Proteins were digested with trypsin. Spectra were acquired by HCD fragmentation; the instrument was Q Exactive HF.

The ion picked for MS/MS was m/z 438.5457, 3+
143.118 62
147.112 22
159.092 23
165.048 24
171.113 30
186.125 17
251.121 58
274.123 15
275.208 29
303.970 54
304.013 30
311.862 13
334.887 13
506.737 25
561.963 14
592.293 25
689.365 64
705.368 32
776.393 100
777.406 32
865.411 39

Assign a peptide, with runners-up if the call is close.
{"AVMFC[Carbamidomethyl]LSDDKK": 0.99}

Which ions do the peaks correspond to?
147.112 y1 | 275.208 y2 | 592.293 y5 | 705.368 y6 | 865.411 y7 | 506.737 y8++ | 171.113 b2 | 143.118 a2

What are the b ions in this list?
b2.